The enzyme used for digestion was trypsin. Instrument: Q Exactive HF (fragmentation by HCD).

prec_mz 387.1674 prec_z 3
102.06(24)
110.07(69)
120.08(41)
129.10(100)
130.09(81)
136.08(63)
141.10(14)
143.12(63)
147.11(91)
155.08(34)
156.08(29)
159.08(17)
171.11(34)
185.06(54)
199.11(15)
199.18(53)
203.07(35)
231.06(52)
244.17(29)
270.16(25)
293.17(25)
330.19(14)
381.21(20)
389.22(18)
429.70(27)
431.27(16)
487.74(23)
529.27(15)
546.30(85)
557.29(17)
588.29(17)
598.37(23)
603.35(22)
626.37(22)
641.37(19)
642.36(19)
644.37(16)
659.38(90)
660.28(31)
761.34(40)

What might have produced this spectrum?
#1 DDAPTCGICHK | 99%

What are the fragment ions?
immonium H = 110.07, y1-H2O = 129.10, y1-NH3 = 130.09, y1 = 147.11, a2 = 203.07, b2 = 231.06, y8^2 = 429.70, y5 = 557.29, y7 = 761.34

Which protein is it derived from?
Regulating synaptic membrane exocytosis protein 1 (Rims1, Q99NE5), residues 134 to 144; it is shared, with other genes numbering 1.

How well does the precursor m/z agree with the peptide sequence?
The mass error is +0.5 ppm, as the calculated m/z is 387.1672.